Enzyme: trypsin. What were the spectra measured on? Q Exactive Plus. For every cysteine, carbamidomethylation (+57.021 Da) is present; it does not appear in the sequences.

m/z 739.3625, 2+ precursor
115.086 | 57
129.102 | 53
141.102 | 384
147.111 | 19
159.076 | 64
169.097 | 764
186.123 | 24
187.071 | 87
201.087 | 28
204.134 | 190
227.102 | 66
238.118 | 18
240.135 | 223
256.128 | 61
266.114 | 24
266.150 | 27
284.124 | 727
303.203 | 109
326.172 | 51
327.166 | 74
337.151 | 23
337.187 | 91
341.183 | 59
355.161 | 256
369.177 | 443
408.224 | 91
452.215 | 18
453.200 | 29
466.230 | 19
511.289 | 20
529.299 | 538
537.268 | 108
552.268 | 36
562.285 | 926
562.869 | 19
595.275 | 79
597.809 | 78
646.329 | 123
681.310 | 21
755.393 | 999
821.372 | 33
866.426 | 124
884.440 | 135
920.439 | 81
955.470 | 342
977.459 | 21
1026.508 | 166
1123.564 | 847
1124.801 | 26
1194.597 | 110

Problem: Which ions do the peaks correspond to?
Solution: 129.102 y1-H2O, 141.102 int(AP-CO), 147.111 y1, 159.076 a2, 169.097 int(AP), 186.123 y2-H2O, 187.071 b2, 201.087 int(AE), 204.134 y2, 227.102 int(EP), 240.135 int(APA), 256.128 a3, 266.114 b3-H2O, 266.150 int(PAP), 284.124 b3, 303.203 y3, 326.172 int(PEV), 327.166 a4, 337.151 b4-H2O, 337.187 int(APAP), 355.161 b4, 369.177 int(PAAE), 408.224 int(PAPAA), 452.215 b5, 453.200 int(EPEP), 466.230 int(PAAEP), 511.289 y5-H2O, 529.299 y5, 537.268 int(PAPAAE), 552.268 int(PEPEV), 562.285 y11 2+, 595.275 int(PAAEPE), 597.809 y12 2+, 646.329 y13 2+, 755.393 y7, 866.426 y8-H2O, 884.440 y8, 955.470 y9, 1026.508 y10, 1123.564 y11, 1194.597 y12

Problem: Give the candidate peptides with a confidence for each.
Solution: DAPAPAAEPEPEVGK, 0.99

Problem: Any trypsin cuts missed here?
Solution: Missed sites: 0.

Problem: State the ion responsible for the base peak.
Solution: The ion at m/z 755.393 is y7, corresponding to the last 7 residues (PEPEVGK), charge 1+.